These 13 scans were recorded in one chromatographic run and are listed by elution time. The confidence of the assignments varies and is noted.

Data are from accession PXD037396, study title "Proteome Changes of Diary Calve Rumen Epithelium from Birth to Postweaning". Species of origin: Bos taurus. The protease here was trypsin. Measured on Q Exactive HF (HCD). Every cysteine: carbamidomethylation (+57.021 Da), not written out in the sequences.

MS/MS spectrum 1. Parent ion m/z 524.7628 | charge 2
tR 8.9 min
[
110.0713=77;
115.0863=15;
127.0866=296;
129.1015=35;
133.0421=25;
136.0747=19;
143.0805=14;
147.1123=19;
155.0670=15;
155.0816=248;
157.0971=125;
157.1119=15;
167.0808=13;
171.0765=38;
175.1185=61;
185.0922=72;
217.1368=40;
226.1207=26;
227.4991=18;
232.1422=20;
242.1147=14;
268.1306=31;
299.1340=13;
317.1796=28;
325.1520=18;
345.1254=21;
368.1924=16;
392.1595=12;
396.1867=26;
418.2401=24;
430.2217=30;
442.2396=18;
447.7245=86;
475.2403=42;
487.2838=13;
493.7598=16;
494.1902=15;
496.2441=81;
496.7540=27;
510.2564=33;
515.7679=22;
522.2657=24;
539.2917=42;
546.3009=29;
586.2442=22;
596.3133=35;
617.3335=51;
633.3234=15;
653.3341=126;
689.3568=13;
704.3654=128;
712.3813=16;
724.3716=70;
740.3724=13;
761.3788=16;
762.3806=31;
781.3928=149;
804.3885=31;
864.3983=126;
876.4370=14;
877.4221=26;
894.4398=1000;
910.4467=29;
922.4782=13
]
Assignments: y_1 (175.1185) | y_4 (442.2396) | y_5 (539.2917) | y_6 (596.3133) | y_7 (653.3341) | y_8 (724.3716) | y_9 (781.3928) | y_10 (894.4398) | y_10++ (447.7245) | b_2 (155.0816) | b_3 (268.1306) | b_4 (325.1520) | b_5 (396.1867) | y_5-NH3 (522.2657) | y_10-NH3 (877.4221) | a_2 (127.0866) | a_5 (368.1924) | P[Oxidation]G-CO internal (143.0805) | P[Oxidation]G internal (171.0765) | P[Oxidation]GA internal (242.1147) | P[Oxidation]GAG internal (299.1340)
Shortlist:
#1 GPP[Oxidation]GAGGPP[Oxidation]GPR - medium, 70%

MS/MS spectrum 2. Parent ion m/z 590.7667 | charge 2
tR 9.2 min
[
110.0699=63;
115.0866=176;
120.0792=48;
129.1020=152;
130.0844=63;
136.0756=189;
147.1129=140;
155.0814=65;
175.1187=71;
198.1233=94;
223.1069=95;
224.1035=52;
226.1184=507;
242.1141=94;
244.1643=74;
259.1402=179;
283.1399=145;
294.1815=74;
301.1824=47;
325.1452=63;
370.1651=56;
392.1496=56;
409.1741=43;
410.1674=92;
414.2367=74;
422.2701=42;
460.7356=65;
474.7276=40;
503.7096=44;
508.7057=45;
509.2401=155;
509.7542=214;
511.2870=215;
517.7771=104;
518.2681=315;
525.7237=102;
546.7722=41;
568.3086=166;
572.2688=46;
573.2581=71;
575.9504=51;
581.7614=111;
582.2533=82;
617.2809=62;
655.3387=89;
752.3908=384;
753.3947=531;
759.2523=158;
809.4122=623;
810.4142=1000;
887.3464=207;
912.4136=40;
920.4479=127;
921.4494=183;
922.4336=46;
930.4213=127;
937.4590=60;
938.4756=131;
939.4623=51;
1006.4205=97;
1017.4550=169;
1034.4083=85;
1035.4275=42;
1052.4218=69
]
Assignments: y_1 (147.1129) | y_2 (294.1815) | y_3 (422.2701) | y_8 (930.4213) | y_9 (1017.4550) | y_9++ (509.2401) | b_7 (759.2523) | b_8 (887.3464) | b_9 (1034.4083) | y_1-H2O (129.1020) | y_1-NH3 (130.0844) | y_8-H2O (912.4136) | b_9-H2O++ (508.7057) | a_2 (223.1069) | a_9 (1006.4205) | precursor-H2O++ (581.7614) | precursor-NH3++ (582.2533) | immonium F (120.0792) | immonium Y (136.0756)
Shortlist:
#1 YSGQEGDKFK + a sodium ion in place of a proton (+21.982 Da) (site open) - fairly high, 90%
Source protein: Protein S100-A2 (S100A2, P10462)

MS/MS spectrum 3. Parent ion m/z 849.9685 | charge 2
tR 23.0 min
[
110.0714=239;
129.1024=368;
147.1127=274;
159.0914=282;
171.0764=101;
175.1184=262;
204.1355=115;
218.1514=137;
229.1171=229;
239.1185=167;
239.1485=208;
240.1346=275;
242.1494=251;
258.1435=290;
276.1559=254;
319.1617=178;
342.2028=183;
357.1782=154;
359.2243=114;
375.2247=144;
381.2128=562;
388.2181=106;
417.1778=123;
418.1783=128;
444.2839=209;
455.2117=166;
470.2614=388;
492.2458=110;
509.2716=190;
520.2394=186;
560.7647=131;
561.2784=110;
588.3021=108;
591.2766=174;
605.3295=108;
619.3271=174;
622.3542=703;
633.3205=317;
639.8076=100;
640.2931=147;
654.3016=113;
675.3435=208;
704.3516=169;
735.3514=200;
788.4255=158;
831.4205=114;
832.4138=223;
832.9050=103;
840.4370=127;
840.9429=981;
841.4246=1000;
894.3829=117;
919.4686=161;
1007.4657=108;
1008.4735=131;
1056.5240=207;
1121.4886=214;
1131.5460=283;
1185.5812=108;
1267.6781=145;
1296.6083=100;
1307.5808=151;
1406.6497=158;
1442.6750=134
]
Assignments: y_1 (175.1184) | b_10 (1267.6781) | precursor-NH3++ (840.9429)
Shortlist:
#1 RKQEELQLLEQQR picked at isotope +1 - very low, 20%
#2 KLGEDLLLLEDQNAK - very low, 5%
Another sequence also explains some of the peaks.

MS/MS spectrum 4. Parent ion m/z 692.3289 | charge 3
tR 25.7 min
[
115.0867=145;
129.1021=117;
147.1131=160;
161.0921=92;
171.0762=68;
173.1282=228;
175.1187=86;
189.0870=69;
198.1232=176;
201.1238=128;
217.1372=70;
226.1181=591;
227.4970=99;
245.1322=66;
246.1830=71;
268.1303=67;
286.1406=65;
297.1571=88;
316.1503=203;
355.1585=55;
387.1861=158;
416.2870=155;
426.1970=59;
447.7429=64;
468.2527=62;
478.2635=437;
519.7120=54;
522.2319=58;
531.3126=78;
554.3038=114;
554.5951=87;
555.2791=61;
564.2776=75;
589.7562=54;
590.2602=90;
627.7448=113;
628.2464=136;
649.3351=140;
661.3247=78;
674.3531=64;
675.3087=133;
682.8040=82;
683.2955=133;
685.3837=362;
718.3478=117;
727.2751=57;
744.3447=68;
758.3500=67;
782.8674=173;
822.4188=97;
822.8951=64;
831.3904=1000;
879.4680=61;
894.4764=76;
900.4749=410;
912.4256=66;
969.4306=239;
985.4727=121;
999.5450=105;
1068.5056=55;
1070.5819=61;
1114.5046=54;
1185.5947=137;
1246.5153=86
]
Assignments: y_1 (147.1131) | y_2 (246.1830) | y_4 (416.2870) | y_5 (531.3126) | y_13++ (782.8674) | y_14++ (831.3904) | b_2 (189.0870) | b_3 (286.1406) | y_1-H2O (129.1021) | y_14-NH3++ (822.8951) | b_2-H2O (171.0762) | b_3-H2O (268.1303) | a_2 (161.0921) | PEQ internal (355.1585) | PPEQCD internal (727.2751)
Shortlist:
#1 TSPQPPEQCDFKEN[Deamidated]GLVK - fairly high, 90%
Formula: C89H139N23O32S | Calculated mass: 2073.9677 Da | Error: -1.4 ppm | Source protein: Cathelicidin-3 (CATHL3, P19661) | Order not shown by the fragments: T1-S2, P6-E13, G15-L16

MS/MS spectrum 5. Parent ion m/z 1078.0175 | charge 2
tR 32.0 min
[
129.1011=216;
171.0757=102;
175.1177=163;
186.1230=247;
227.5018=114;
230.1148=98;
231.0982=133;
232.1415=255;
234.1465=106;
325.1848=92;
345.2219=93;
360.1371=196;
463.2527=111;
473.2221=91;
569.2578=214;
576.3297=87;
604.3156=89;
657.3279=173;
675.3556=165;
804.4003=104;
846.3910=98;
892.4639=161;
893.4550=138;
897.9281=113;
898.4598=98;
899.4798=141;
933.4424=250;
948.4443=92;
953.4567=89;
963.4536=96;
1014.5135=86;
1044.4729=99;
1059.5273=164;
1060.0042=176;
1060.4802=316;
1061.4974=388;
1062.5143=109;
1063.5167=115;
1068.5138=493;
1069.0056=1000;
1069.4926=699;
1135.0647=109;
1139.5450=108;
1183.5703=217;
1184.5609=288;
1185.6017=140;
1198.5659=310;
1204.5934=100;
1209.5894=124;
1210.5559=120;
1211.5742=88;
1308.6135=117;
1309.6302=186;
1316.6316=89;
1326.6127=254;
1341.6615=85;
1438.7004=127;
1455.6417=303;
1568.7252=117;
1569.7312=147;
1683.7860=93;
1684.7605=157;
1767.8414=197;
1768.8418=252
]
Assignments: y_1 (175.1177) | y_2 (232.1415) | y_3 (345.2219) | y_5 (604.3156) | y_6 (675.3556) | y_7 (804.4003) | y_8 (933.4424) | y_9 (1061.4974) | y_10 (1198.5659) | y_11 (1326.6127) | y_12 (1455.6417) | y_13 (1568.7252) | y_14 (1683.7860) | b_2 (230.1148) | y_9-NH3 (1044.4729) | y_11-H2O (1308.6135) | b_3-H2O (325.1848) | b_5-NH3 (569.2578) | precursor-H2O++ (1068.5138) | precursor-NH3++ (1069.0056) | y_13 isotope (1569.7312)
Shortlist:
#1 QTLQDIEQHQEEACVIGR picked at isotope +1 - fairly high, 95%
Formula: C88H144N28O33S | Calculated mass: 2153.0171 Da | Source protein: Trifunctional purine biosynthetic protein adenosine-3 (GART, Q59A32) | Order not shown by the fragments: Q1-T2, L3-Q4, C14-V15

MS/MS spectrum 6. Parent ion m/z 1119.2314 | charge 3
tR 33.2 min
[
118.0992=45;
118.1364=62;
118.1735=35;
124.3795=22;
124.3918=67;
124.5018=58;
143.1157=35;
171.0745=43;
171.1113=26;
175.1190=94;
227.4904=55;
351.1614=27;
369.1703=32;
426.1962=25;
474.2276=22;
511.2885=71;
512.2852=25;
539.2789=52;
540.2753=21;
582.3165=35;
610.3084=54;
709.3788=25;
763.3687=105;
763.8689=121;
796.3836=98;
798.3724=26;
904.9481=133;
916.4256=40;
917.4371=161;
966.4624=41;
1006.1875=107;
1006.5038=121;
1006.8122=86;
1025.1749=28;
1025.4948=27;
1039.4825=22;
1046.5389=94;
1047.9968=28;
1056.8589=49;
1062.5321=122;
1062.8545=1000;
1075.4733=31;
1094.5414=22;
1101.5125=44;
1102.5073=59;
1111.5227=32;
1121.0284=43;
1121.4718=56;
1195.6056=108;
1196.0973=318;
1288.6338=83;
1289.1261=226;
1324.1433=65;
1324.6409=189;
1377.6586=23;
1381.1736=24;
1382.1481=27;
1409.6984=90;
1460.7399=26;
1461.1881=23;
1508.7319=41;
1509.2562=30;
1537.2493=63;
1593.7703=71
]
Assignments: y_1 (175.1190) | y_4 (474.2276) | y_16++ (763.3687) | y_19++ (904.9481) | y_22++ (1046.5389) | y_25++ (1195.6056) | y_27++ (1288.6338) | y_28++ (1324.1433) | y_34+++ (1062.5321) | b_2 (171.1113) | b_6 (539.2789) | b_8 (709.3788) | y_10-H2O (1025.4948) | y_16-NH3 (1508.7319) | a_2 (143.1157) | a_6 (511.2885) | y_16++ isotope (763.8689) | y_27++ isotope (1289.1261) | y_28++ isotope (1324.6409)
Shortlist:
#1 GLP[Oxidation]GPTGLAGEP[Oxidation]GKP[Oxidation]GIP[Oxidation]GLP[Oxidation]GPAGSVGEAGRP[Oxidation]GER - very low, 35%

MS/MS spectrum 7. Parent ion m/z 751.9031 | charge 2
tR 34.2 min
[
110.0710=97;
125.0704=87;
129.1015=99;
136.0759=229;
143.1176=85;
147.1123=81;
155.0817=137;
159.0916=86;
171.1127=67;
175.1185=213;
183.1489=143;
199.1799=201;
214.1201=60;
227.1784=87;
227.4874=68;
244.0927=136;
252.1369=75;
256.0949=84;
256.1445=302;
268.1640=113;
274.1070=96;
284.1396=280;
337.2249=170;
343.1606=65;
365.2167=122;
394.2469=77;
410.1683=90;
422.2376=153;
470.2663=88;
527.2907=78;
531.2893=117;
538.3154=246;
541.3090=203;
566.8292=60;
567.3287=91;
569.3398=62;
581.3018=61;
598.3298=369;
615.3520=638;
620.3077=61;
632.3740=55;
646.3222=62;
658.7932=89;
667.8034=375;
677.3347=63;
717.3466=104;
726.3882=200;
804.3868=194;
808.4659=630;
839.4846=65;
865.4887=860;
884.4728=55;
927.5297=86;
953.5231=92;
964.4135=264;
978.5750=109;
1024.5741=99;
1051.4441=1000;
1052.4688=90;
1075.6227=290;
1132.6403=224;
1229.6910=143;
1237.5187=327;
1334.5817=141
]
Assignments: y_1 (175.1185) | y_5 (541.3090) | y_6 (598.3298) | y_8 (808.4659) | y_9 (865.4887) | y_10 (978.5750) | y_11 (1075.6227) | y_11++ (538.3154) | y_12 (1132.6403) | y_12++ (566.8292) | y_13 (1229.6910) | y_13++ (615.3520) | y_6-NH3 (581.3018) | b_3-H2O (256.0949) | b_5-H2O (410.1683) | b_7-H2O (620.3077) | GPL internal (268.1640) | PGPL internal (365.2167) | PGPLG internal (422.2376)
Shortlist:
#1 EGSPGPLGPIGPP[Oxidation]GVR - medium, 65%

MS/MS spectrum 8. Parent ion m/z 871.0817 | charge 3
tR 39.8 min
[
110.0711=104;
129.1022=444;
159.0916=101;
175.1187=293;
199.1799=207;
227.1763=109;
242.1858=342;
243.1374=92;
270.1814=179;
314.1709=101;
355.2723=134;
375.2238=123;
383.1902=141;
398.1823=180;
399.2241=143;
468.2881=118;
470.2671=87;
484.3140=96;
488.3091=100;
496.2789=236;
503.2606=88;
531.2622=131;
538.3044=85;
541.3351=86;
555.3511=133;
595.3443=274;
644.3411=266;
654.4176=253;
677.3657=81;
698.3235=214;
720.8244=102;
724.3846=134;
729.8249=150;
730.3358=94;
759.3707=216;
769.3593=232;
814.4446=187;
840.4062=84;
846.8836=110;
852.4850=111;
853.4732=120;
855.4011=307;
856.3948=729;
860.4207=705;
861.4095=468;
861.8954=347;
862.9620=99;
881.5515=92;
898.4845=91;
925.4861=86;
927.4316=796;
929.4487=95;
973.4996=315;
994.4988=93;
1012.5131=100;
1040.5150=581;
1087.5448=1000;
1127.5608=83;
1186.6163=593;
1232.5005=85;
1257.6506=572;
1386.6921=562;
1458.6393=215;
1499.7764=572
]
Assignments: y_1 (175.1187) | y_4 (538.3044) | y_5 (698.3235) | y_6 (769.3593) | y_7 (856.3948) | y_8 (927.4316) | y_9 (1040.5150) | b_2 (227.1763) | b_9 (925.4861) | b_10 (1012.5131) | b_14 (1458.6393) | b_14++ (729.8249) | b_10-H2O (994.4988) | b_14-H2O++ (720.8244) | a_2 (199.1799) | immonium H (110.0711)
Shortlist:
#1 LLTSHTGNTSN[Deamidated]SEDILASACYTVR - fairly high, 85%
Formula: C108H175N31O42S | Calculated mass: 2610.2232 Da | Error: +0.0 ppm | Source protein: Plakophilin-1 (PKP1, Q28161) | Order not shown by the fragments: T3-T9, N11-D14, Y21-V23

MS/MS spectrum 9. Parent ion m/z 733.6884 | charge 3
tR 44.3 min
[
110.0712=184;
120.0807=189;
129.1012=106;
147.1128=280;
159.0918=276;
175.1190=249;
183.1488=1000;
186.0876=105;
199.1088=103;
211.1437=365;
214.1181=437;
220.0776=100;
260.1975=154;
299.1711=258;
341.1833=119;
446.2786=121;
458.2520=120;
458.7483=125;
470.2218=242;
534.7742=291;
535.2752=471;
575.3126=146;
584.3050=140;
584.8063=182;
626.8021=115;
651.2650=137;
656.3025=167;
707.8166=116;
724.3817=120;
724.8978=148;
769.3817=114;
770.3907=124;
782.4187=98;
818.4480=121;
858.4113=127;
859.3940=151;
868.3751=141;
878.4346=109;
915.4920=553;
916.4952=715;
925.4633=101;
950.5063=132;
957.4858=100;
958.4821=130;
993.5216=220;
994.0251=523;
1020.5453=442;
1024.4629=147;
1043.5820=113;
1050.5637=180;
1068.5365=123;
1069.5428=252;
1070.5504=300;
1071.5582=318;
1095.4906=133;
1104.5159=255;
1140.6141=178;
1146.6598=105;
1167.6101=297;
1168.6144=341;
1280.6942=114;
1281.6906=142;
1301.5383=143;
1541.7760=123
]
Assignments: y_1 (175.1190) | y_8 (858.4113) | y_9 (957.4858) | y_14 (1541.7760) | y_18++ (958.4821) | b_5 (470.2218) | y_10-H2O (1068.5365) | y_10-H2O++ (534.7742) | b_9-H2O (868.3751) | immonium W (159.0918)
Shortlist:
#1 GEPVSTSMPRAEVSPWAGGQR - very low, 15%
#2 CSPTLLLLN[Deamidated]GQAACHMAQGR - very low, 10%
Another sequence also explains some of the peaks.

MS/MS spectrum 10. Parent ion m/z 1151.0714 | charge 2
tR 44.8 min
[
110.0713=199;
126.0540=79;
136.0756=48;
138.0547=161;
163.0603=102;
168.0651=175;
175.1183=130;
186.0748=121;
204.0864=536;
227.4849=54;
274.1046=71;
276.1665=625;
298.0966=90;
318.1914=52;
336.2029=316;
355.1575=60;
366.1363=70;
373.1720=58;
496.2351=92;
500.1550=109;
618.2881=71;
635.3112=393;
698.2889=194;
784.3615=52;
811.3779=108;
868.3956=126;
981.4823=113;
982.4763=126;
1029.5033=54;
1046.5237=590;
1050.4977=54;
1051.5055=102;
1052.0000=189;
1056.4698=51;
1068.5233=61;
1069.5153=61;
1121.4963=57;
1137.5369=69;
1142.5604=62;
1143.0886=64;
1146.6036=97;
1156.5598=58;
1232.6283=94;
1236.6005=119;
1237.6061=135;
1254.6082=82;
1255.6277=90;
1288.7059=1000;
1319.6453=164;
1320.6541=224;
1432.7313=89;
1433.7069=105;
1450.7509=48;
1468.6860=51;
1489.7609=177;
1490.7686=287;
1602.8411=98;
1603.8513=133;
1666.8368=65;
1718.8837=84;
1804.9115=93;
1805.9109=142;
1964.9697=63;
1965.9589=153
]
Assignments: y_1 (175.1183) | y_2 (276.1665) | y_5 (635.3112) | y_9 (1046.5237) | y_11 (1232.6283) | y_12 (1319.6453) | y_13 (1432.7313) | y_14 (1489.7609) | y_15 (1602.8411) | y_17 (1804.9115) | y_18 (1964.9697) | y_19++ (1051.5055) | b_3 (336.2029) | b_4 (496.2351) | b_6 (698.2889) | b_7 (811.3779) | b_8 (868.3956) | b_9 (981.4823) | b_10 (1068.5233) | b_12 (1254.6082) | y_5-NH3 (618.2881) | y_9-NH3 (1029.5033) | b_3-H2O (318.1914) | b_10-H2O (1050.4977) | b_11-H2O (1137.5369) | b_12-H2O (1236.6005) | HC internal (298.0966) | SDLG internal (373.1720) | HCSD internal (500.1550) | immonium H (110.0713) | y_19++ isotope (1052.0000) | b_12-H2O isotope (1237.6061) | y_12 isotope (1320.6541) | y_14 isotope (1490.7686) | y_15 isotope (1603.8513) | y_17 isotope (1805.9109) | y_18 isotope (1965.9589)
Shortlist:
#1 VVHCSDLGLSSVPSNIPFDTR picked at isotope +1 - high, 99%
Formula: C99H158N28O33S | Calculated mass: 2299.1267 Da | Source protein: Asporin (ASPN, Q3ZBN5) | Order not shown by the fragments: S5-D6, S11-V12, P13-I16, P17-D19

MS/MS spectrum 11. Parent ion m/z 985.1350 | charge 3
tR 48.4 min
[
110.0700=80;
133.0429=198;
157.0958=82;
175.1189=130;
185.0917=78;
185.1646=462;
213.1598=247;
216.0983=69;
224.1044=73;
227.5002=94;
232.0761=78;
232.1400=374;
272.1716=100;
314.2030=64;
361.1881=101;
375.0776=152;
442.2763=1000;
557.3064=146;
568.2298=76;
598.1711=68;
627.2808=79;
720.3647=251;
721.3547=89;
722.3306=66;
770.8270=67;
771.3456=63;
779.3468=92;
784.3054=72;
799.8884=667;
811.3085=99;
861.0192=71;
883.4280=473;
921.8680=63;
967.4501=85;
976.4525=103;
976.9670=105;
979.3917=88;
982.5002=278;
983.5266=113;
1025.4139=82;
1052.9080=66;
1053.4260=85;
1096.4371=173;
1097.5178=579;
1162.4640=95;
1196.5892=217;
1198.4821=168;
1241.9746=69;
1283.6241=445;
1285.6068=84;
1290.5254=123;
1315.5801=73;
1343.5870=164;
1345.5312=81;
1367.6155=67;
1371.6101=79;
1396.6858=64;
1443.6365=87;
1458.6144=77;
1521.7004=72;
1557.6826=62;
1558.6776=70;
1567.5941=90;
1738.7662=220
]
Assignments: y_1 (175.1189) | y_2 (232.1400) | y_4 (442.2763) | y_5 (557.3064) | y_6 (720.3647) | y_7 (883.4280) | y_8 (982.5002) | y_9 (1097.5178) | y_10 (1196.5892) | y_11 (1283.6241) | y_12 (1396.6858) | b_2 (213.1598) | b_3 (314.2030) | b_12 (1315.5801) | b_13 (1443.6365) | b_13++ (722.3306) | b_14 (1557.6826) | b_14++ (779.3468) | y_17-H2O++ (976.4525) | b_9-NH3 (967.4501) | b_14-NH3++ (770.8270) | a_2 (185.1646) | TN internal (216.0983) | immonium H (110.0700) | b_14 isotope (1558.6776)
Shortlist:
#1 VITNFNSAHDTDQNLSVDVYYDPLGR - high, 99%
Formula: C129H193N35O45 | Calculated mass: 2952.3890 Da | Error: -2.0 ppm | Source protein: Protein-glutamine gamma-glutamyltransferase E (TGM3, A6QP57) | Order not shown by the fragments: V1-I2, N4-D12, P23-L24

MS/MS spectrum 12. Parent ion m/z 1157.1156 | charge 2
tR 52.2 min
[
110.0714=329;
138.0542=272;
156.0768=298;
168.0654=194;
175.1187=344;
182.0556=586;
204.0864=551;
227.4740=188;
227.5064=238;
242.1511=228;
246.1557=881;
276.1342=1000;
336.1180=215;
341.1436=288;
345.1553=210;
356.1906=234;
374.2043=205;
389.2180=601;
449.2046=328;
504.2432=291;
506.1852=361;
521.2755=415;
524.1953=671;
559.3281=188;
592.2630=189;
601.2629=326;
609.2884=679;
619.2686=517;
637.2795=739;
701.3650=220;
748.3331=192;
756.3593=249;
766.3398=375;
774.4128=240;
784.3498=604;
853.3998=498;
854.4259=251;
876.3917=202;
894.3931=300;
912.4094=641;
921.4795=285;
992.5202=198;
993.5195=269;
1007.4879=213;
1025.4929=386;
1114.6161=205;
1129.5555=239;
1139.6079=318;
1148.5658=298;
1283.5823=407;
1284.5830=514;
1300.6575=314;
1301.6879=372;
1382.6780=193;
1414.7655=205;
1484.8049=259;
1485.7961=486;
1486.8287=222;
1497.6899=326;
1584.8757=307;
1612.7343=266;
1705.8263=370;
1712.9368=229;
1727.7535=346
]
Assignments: y_12 (1301.6879) | y_13 (1414.7655) | y_14 (1485.7961) | y_15 (1584.8757) | y_16 (1712.9368)
Shortlist:
#1 SQNASLQVAIADAEQ[Deamidated]RGELALK - low, 40%
#2 SQNASLQVAIADAEQRGELALK picked at isotope +1 - very low, 15%
#3 ALYEKMVLPPDVGPRVDWAR picked at isotope +1 - very low, 10%

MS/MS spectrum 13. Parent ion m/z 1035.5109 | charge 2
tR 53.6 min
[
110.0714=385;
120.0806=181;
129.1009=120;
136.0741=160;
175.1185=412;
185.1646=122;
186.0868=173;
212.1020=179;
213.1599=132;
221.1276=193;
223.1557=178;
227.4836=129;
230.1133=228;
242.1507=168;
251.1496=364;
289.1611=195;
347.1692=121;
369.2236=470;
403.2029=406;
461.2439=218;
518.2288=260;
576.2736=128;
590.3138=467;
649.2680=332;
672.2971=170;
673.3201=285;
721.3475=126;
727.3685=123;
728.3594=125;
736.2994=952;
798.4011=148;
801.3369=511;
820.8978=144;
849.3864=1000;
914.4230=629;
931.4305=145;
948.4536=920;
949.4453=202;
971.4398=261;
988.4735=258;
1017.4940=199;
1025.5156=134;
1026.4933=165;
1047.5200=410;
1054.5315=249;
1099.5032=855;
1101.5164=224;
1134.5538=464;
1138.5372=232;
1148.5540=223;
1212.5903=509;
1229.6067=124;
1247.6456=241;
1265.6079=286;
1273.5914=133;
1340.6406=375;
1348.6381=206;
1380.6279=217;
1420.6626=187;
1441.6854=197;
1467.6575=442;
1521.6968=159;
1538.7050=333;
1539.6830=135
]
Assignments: y_1 (175.1185) | y_4 (461.2439) | y_5 (576.2736) | y_6 (673.3201) | y_10 (1148.5540) | y_11 (1247.6456) | b_3 (347.1692) | y_9-NH3 (1017.4940) | y_11-H2O (1229.6067) | precursor-H2O++ (1026.4933) | immonium F (120.0806) | immonium Y (136.0741)
Shortlist:
#1 FAQYAEIVNFTLPN[Deamidated]GTQR - medium, 65%